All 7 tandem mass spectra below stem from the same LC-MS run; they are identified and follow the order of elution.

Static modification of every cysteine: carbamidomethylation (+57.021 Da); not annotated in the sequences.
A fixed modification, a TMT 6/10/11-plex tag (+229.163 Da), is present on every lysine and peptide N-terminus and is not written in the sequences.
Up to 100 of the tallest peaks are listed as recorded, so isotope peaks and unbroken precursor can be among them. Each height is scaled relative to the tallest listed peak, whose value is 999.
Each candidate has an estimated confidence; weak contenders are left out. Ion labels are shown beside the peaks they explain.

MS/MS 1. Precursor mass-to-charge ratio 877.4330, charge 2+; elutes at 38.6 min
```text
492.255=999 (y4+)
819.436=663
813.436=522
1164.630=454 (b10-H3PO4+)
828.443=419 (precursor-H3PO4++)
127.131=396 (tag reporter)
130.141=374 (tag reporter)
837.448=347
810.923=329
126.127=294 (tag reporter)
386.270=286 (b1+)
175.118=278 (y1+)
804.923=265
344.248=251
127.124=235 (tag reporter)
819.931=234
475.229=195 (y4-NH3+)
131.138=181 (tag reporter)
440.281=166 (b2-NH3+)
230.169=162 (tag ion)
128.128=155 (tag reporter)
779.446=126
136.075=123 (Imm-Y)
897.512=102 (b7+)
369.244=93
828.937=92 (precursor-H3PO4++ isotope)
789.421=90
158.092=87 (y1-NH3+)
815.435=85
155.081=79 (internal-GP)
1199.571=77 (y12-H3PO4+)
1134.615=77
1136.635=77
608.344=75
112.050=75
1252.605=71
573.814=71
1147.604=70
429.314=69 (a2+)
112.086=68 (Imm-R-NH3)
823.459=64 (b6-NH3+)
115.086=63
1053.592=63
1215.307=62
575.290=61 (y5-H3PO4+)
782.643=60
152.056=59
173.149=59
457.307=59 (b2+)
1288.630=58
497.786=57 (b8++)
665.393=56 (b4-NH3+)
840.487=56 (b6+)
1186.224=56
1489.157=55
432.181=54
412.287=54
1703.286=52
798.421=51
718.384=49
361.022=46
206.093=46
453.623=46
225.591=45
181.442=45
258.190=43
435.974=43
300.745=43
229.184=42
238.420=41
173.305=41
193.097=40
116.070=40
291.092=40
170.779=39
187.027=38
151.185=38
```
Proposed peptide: RAPQASGPST[Phospho]PGYR
Estimated probability: 95%
Calculated monoisotopic mass: 1752.8511 Da
Protein: Zinc finger protein ZXDC (ZXDC, Q2QGD7)
Protein positions: 163-176
Order taken from the database: P3-S6, S9-T10, P11-Y13

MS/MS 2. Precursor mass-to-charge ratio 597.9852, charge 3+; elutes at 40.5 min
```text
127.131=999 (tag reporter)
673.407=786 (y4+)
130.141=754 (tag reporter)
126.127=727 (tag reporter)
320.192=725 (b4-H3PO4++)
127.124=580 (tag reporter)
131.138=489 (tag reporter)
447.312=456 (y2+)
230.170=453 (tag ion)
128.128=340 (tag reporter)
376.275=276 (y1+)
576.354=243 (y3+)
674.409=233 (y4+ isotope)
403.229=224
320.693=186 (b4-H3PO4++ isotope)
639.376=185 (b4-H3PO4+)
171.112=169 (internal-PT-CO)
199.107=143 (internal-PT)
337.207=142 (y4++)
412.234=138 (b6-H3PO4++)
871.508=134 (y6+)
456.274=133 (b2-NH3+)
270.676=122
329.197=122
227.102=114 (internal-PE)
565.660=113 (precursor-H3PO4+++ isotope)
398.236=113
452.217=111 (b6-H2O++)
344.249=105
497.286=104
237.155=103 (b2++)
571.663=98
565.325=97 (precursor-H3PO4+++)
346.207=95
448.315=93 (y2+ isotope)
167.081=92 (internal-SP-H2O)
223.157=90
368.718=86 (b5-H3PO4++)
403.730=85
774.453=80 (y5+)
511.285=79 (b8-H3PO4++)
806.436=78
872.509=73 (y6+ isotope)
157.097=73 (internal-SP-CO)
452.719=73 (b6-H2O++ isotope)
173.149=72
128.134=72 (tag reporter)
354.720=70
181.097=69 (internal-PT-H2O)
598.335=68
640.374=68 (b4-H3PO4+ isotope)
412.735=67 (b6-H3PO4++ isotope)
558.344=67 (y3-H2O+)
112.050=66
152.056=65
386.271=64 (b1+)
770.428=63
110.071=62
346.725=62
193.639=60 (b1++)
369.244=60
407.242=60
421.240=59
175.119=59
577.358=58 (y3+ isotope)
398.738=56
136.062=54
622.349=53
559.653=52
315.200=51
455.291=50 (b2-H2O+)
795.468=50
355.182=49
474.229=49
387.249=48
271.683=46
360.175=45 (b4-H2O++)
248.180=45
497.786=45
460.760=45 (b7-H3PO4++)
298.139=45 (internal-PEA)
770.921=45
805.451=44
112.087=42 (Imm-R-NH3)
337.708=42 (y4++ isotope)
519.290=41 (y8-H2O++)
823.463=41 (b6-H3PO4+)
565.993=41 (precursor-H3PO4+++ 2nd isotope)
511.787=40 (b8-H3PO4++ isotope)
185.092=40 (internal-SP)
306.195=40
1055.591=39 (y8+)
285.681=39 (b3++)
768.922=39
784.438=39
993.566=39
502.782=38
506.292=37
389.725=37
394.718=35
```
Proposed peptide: RSPS[Phospho]PSPTPEAK
Estimated probability: 99%
Calculated monoisotopic mass: 1790.9334 Da
Protein: SWI/SNF complex subunit SMARCC2 (SMARCC2, Q8TAQ2)
Protein positions: 301-312
Order taken from the database: P5-S6

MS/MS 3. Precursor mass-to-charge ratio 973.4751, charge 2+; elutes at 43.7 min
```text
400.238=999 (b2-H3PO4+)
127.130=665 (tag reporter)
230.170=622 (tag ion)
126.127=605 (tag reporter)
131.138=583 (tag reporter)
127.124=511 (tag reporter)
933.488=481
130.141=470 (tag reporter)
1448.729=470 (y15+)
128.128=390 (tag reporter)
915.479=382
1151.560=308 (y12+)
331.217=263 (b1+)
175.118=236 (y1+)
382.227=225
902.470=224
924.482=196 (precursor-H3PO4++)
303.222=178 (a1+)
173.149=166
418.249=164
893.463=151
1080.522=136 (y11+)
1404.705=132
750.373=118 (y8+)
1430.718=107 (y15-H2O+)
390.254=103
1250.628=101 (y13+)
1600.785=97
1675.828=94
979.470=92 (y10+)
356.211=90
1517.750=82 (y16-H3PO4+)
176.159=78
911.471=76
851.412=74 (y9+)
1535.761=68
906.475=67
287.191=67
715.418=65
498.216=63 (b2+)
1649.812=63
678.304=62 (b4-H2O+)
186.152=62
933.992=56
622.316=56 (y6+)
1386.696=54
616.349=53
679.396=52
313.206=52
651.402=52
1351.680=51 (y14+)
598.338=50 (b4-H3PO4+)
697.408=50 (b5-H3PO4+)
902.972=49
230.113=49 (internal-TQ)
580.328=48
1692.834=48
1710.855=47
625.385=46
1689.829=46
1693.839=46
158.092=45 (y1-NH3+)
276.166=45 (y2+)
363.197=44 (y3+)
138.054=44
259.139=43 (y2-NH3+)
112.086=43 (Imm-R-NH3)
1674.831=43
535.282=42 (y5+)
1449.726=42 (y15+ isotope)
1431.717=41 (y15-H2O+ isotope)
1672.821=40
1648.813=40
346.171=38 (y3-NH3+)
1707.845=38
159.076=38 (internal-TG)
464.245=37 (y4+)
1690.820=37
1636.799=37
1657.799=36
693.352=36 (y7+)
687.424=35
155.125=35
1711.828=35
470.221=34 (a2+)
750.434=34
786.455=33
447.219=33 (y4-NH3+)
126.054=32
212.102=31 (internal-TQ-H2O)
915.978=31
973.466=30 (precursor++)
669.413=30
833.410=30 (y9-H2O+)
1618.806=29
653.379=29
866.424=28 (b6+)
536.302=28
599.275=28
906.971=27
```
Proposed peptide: TS[Phospho]PTVATQTGASATSTR
Estimated probability: 98%
Calculated monoisotopic mass: 1944.9357 Da
Protein: Protein FAM117B (FAM117B, Q6P1L5)
Protein positions: 105-121
Order taken from the database: none

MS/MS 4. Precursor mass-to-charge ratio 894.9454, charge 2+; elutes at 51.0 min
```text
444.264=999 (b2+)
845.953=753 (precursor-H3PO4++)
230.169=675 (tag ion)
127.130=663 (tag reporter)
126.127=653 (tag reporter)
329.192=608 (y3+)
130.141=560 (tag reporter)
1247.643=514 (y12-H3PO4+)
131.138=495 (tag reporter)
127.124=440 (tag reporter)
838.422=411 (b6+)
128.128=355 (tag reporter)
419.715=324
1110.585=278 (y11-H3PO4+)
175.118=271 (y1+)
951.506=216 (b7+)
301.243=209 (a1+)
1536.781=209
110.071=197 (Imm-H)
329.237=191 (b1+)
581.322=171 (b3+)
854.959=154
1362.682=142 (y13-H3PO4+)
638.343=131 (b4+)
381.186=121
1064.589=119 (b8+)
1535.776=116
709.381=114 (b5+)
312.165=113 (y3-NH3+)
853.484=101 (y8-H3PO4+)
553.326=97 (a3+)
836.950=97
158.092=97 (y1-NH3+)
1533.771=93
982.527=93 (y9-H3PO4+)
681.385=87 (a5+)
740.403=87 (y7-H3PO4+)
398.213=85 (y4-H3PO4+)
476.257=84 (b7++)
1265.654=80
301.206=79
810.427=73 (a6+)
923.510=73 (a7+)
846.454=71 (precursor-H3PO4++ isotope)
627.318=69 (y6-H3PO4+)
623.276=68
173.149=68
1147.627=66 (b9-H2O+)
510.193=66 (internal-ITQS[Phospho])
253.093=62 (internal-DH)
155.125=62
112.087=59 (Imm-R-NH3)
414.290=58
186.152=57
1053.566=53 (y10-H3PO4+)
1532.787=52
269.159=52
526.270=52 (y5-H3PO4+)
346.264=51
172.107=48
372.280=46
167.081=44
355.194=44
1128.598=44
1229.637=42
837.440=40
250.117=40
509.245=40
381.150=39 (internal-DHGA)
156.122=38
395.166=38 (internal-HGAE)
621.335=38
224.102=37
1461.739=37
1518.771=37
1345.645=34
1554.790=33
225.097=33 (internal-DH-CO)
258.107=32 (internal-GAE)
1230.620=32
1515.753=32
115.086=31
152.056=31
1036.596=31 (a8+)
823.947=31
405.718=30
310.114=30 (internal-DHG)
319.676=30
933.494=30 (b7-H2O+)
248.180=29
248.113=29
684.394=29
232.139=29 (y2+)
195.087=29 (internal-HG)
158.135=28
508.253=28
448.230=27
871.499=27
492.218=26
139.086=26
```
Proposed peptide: VDHGAEIITQS[Phospho]PGR
Estimated probability: 90%
Lower-ranked matches: VDHGAEIIT[Phospho]QSPGR (confidence 5%)
The peaks do not settle the modification site.
Calculated monoisotopic mass: 1787.8770 Da
Protein: Microtubule-associated protein 2 (MAP2, P11137)
Protein positions: 1772-1785
Order taken from the database: T9-S11

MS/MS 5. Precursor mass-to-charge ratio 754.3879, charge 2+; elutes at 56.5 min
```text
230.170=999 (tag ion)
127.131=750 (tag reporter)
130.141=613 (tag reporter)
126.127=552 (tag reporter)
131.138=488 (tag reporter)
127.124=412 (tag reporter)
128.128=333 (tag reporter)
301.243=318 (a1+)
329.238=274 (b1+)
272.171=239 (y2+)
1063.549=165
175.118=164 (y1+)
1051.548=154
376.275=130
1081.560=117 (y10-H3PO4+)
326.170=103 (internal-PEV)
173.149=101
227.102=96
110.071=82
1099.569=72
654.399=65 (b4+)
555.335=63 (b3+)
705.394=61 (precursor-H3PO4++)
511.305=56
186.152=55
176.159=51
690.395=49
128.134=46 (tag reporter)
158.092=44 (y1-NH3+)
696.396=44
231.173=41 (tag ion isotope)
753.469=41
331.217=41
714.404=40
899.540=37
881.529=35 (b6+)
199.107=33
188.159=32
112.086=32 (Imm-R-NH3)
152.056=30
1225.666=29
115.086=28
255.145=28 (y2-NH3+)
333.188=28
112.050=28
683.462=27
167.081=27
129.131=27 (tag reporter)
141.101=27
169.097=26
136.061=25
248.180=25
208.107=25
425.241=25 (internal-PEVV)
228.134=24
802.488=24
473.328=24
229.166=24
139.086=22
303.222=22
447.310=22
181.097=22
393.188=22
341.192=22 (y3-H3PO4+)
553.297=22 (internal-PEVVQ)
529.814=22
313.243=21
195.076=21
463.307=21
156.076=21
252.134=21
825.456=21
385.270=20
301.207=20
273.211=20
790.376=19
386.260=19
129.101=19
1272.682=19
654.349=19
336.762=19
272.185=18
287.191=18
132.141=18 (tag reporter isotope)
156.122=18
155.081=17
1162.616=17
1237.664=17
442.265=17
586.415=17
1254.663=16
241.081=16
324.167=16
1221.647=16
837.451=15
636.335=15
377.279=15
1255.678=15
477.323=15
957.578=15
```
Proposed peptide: VPEVVQTSS[Phospho]PR
Estimated probability: 95%
Calculated monoisotopic mass: 1506.7646 Da
Protein: Paralemmin-3 (PALM3, A6NDB9)
Protein positions: 295-305
Order taken from the database: P2-E3, V5-Q6, T7-S9

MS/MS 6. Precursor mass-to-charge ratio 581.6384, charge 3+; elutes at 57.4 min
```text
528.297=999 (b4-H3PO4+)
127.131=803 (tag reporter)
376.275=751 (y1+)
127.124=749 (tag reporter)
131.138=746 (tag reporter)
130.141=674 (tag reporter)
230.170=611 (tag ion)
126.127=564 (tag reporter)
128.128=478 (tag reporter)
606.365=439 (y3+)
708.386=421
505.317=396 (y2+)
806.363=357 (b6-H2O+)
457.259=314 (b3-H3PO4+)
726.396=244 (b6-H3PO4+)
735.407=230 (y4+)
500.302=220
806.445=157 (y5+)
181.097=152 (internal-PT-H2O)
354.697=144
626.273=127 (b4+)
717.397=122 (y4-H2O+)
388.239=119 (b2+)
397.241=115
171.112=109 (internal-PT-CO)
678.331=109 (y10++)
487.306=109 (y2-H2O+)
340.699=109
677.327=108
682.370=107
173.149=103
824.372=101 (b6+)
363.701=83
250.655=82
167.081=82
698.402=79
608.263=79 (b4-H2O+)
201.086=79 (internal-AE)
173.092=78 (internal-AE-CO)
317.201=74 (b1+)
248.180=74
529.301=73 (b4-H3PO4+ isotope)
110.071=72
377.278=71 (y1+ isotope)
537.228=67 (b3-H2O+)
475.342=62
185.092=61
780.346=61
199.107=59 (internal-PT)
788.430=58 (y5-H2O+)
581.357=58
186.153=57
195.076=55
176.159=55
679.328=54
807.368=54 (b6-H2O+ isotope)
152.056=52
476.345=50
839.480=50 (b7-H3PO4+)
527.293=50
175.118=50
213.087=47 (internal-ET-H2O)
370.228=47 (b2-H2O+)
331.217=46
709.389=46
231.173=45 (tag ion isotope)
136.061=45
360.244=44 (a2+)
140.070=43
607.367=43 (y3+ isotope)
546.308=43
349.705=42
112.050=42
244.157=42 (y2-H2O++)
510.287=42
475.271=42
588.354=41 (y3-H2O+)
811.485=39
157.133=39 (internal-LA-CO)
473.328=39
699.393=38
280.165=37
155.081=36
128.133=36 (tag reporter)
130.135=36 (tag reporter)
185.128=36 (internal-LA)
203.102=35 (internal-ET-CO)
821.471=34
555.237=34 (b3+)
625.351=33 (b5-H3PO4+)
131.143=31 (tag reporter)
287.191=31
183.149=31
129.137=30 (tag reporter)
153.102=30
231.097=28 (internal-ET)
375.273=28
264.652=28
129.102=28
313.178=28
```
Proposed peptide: SAS[Phospho]APTLAETEK
Estimated probability: 90%
Lower-ranked matches: S[Phospho]ASAPTLAETEK (confidence 10%)
The peaks do not settle the modification site.
Calculated monoisotopic mass: 1741.8905 Da
Protein: Isoform 2 of Liprin-beta-1 (PPFIBP1, Q86W92-2)
Protein positions: 532-543
Order taken from the database: P5-T6

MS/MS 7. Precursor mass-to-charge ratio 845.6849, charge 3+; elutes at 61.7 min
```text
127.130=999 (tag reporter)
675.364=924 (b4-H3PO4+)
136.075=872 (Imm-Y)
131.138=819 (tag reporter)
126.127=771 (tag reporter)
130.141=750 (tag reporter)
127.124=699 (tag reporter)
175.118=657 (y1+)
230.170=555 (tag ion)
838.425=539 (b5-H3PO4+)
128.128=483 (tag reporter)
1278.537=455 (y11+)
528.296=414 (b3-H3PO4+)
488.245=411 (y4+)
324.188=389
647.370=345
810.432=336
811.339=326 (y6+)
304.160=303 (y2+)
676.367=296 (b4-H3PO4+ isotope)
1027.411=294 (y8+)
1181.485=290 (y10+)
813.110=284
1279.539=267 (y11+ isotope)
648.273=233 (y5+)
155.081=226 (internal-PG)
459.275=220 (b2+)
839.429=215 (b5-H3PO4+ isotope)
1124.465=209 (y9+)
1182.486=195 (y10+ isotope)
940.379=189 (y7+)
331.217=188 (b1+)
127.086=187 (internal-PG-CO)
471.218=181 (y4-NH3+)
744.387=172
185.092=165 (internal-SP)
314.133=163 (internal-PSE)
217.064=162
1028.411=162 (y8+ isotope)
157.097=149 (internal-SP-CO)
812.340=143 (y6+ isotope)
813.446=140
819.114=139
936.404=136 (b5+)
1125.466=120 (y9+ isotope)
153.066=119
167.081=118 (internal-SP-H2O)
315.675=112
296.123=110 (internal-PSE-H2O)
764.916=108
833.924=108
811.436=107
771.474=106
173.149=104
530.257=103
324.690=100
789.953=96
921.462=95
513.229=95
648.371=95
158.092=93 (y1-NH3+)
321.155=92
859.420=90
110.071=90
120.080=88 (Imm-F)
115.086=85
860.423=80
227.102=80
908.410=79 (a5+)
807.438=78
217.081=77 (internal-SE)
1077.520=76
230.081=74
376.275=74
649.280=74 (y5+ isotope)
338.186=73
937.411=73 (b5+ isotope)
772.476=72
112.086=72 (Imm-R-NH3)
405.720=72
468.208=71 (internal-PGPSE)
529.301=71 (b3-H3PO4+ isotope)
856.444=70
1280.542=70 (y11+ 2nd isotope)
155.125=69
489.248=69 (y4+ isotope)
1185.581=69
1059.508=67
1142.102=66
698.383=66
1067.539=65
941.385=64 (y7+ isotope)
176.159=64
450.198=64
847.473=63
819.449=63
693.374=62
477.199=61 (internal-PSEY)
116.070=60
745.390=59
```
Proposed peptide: TQS[Phospho]FYM[Oxidation]SSPGPSEYCPSER
Estimated probability: 98%
Calculated monoisotopic mass: 2534.0334 Da
Protein: Protein spire homolog 1 (SPIRE1, Q08AE8)
Protein positions: 733-751
Order taken from the database: S3-Y5, M6-S8, P16-S17

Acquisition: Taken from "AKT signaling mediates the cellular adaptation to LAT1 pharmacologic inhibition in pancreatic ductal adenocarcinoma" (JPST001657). Organism of origin: Homo sapiens. For digestion, trypsin was used. The mass spectrometer was Q Exactive.